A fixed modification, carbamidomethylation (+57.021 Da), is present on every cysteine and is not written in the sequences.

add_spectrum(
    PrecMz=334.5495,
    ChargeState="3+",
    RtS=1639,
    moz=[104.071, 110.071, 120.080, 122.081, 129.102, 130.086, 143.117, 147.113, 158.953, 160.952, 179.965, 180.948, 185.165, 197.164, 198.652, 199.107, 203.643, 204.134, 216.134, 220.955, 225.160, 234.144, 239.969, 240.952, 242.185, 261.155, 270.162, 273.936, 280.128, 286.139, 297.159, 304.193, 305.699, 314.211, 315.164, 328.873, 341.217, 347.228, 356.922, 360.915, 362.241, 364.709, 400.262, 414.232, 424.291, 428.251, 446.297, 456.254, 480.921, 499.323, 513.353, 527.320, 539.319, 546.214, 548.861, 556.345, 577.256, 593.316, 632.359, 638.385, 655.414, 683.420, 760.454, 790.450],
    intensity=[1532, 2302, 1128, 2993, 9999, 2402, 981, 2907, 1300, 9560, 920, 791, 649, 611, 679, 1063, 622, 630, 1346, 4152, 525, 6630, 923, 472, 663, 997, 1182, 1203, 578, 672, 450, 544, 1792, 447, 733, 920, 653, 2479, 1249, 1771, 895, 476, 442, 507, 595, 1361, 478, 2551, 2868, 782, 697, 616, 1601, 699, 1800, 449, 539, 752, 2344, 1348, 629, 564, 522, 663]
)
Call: KLKADVISK
Confidence: 0.55
Not ruled out: KILSNVISK 0.40
Another sequence also explains some of the peaks.
Measured neutral mass: 1000.627 Da
Labelled peaks under the best match:
129.102  y1-H2O
234.144  y2
147.113  y1
347.228  y3
130.086  y1-NH3
632.359  y6
539.319  b5-NH3
428.251  internal LKAD
638.385  b6-NH3
216.134  y2-H2O
270.162  b5-NH3 2+
328.873  parent-NH3 3+
315.164  internal KAD
286.139  internal ADV
242.185  b2
655.414  b6
424.291  b4-NH3
225.160  b2-NH3
760.454  y7
414.232  internal KADV
446.297  y4
556.345  b5

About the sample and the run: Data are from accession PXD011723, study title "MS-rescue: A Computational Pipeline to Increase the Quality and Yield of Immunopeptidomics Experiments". The sample was taken from Homo sapiens. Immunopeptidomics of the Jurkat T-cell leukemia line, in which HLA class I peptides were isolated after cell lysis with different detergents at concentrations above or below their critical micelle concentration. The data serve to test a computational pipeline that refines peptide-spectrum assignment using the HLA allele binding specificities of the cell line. The spectra come from peptides that were not subjected to protease digestion. The experiment used Orbitrap Fusion Lumos as its mass spectrometer.